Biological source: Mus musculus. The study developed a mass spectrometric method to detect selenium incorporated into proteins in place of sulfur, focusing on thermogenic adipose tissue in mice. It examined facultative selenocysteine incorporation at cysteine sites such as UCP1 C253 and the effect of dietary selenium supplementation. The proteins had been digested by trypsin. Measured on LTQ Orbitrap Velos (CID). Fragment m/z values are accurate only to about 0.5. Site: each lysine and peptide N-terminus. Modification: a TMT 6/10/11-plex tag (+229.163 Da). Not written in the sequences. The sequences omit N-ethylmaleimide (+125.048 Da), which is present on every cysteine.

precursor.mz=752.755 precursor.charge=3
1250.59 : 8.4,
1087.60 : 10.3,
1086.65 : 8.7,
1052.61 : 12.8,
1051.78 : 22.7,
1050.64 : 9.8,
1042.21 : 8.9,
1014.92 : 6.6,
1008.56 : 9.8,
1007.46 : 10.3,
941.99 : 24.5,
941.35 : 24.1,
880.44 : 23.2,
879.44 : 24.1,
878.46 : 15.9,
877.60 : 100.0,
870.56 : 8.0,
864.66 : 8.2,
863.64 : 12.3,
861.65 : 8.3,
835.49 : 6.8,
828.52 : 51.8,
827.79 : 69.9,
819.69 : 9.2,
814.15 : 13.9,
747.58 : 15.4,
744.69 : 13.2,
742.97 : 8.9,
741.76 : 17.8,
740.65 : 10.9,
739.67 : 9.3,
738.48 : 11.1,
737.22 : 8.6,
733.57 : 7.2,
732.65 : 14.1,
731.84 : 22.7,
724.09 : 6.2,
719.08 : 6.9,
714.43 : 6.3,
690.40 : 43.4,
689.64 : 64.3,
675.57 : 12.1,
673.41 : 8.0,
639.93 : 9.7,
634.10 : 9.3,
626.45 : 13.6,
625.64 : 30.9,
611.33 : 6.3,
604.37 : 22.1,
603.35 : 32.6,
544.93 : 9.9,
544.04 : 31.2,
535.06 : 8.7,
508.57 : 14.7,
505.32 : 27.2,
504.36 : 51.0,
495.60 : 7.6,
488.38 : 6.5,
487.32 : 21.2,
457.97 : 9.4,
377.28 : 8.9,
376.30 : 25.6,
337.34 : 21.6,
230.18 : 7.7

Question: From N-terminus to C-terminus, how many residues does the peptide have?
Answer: Its length is 15 residues.

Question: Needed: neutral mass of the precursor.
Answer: First m/z − 1.00728, then × 3: 2255.243 Da.

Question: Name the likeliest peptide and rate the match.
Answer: ARTDLQTAYQEFVQK
Conf.: 98%

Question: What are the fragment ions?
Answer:
ion	m/z
b4^2	337.34
y1	376.30
y1+i	377.28
b6^2	457.97
y2-NH3	487.32
y2-NH3+i	488.38
y2	504.36
b7^2	508.57
b8^2	544.04
y3	603.35
b9^2	625.64
b4	673.41
b10^2	689.64
b12^2	827.79
y5	879.44
b14^2	941.35
y6	1007.46
b8	1086.65

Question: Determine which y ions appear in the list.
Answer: y1, y2, y3, y5 and y6.